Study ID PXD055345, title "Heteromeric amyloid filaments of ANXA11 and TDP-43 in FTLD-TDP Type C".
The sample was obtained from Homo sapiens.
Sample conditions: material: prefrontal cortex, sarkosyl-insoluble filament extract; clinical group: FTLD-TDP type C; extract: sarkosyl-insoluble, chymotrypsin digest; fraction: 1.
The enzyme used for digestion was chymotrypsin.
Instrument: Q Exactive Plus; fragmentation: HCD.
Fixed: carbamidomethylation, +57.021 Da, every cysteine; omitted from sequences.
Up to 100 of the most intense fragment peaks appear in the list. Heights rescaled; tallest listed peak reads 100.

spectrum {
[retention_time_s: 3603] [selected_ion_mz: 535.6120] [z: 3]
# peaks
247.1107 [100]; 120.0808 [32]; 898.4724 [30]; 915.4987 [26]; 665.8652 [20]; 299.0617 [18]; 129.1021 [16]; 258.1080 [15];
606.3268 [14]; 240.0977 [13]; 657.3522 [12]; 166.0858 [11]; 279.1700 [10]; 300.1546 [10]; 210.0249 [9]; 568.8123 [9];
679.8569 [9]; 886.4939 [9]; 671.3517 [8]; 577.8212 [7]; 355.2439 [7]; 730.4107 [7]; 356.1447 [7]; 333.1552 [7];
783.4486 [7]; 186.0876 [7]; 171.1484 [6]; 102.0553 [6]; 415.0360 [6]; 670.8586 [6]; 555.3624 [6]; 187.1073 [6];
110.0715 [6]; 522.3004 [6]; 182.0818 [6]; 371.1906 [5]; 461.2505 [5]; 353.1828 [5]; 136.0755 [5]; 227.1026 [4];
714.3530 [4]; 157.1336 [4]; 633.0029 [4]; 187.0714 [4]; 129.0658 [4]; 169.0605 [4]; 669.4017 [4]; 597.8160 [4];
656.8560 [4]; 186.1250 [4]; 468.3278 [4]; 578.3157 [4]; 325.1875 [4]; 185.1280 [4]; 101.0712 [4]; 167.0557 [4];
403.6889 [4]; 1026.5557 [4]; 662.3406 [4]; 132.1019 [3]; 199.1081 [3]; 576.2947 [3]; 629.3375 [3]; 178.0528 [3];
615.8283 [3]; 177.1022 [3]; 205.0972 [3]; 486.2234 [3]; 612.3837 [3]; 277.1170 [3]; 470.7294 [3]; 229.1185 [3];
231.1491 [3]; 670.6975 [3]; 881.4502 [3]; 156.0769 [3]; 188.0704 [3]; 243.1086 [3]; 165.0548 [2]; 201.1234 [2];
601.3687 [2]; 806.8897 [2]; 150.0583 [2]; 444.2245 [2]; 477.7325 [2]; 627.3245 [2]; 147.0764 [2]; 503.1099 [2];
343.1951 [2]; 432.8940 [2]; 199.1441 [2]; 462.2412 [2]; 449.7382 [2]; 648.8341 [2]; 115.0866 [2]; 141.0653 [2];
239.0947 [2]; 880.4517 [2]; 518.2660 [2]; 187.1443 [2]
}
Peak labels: [(101.0712, "Q immonium"), (120.0808, "F immonium"), (150.0583, "y(1)"), (171.1484, "a(2)"), (177.1022, "int. GF-CO"), (186.0876, "int. QG"), (199.1441, "b(2)"), (201.1234, "int. IS"), (205.0972, "int. GF"), (247.1107, "y(2)"), (333.1552, "int. QGF"), (355.2439, "b(3)"), (449.7382, "b(9)(2+)"), (461.2505, "int. KQGF"), (468.3278, "b(4)"), (555.3624, "b(5)"), (568.8123, "b(11)-H2O(2+)"), (577.8212, "b(11)(2+)"), (597.8160, "b(12)-NH3(2+)"), (606.3268, "b(12)(2+)"), (612.3837, "b(6)"), (669.4017, "b(7)"), (670.8586, "b(13)-H2O(2+)"), (671.3517, "b(13)-NH3(2+)"), (679.8569, "b(13)(2+)"), (783.4486, "b(8)"), (880.4517, "b(9)-H2O"), (881.4502, "b(9)-NH3"), (898.4724, "b(9)"), (1026.5557, "b(10)")]
Best hit: VVRISGGNDKQGFPM (prob. 99%)
Modified residues: none | Calculated mass: 1603.8141 Da | Mass error: +0.1 ppm | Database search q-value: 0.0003 | Source protein: Small ribosomal subunit protein eS6 (RPS6, P62753) | Location: 49-63 | Protein's organism: Homo sapiens | Precursor neutral mass: 1603.814 Da | Specificity: one end was not made by the enzyme